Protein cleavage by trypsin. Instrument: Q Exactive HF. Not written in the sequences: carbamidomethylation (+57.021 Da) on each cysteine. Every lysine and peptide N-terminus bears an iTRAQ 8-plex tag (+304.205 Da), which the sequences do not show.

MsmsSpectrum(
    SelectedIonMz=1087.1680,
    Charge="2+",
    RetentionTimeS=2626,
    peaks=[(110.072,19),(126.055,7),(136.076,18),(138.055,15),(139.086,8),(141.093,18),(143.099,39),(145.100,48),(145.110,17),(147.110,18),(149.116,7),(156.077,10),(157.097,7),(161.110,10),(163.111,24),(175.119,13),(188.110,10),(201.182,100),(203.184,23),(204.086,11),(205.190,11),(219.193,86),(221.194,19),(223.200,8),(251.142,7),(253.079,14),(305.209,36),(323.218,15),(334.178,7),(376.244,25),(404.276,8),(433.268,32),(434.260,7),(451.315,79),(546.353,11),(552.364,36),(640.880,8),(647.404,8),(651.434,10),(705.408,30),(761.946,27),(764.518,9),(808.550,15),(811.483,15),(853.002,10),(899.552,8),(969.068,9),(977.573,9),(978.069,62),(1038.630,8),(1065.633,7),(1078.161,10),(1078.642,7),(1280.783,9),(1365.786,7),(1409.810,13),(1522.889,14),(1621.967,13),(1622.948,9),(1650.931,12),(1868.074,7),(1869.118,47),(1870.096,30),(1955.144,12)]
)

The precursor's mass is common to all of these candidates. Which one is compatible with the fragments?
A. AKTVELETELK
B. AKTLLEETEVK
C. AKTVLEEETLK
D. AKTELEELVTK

The answer is AKTELEELVTK, option D.

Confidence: firm
Fragment assignments: {"305.209": "tag ion", "376.244": "b1", "451.315": "y1", "552.364": "y2", "640.880": "b6 2+", "651.434": "y3", "705.408": "b7 2+", "761.946": "b8 2+", "764.518": "y4", "808.550": "b2", "811.483": "b9 2+", "853.002": "b10-H2O 2+", "899.552": "y10 2+", "1038.630": "b4", "1078.161": "parent-H2O 2+", "1078.642": "parent-NH3 2+", "1280.783": "b6", "1365.786": "y9", "1409.810": "b7", "1522.889": "b8", "1621.967": "b9"}